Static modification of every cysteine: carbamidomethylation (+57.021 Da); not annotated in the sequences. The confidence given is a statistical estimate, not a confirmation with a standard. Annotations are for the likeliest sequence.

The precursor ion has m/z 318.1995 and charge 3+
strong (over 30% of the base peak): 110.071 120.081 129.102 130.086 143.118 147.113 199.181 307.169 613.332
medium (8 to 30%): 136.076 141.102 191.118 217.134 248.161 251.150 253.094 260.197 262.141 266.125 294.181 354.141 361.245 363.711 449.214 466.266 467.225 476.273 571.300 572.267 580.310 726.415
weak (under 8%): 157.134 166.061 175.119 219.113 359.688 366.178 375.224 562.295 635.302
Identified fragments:
147.113: y1
260.197: y2
361.245: y3
476.273: y4
613.332: y5
307.169: y5 2+
726.415: y6
363.711: y6 2+
129.102: y1-H2O
130.086: y1-NH3
199.181: a2
251.150: int LH
253.094: int HD
354.141: int HDT
366.178: int LHD
467.225: int LHDT
110.071: Imm-H
Match: IILHDTIK
Match confidence: confident
Could also be: none in contention
Elemental formula: C44H77N11O12
Calculated monoisotopic mass: 951.5753 Da
Protein match: Synaptobrevin homolog YKT6 (101736850, A0A8R2AP62)
Location: 152-159
Taxon: Bombyx mori
Observed mass: 951.577 Da

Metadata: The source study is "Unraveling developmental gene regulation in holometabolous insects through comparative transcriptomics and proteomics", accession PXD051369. The biological source of the sample is Bombyx mori. Sample details: material: whole animal; time: egg, freshly laid (white); stage: egg. Digestion protease: trypsin. Spectra were recorded on Orbitrap Exploris 480 using HCD fragmentation.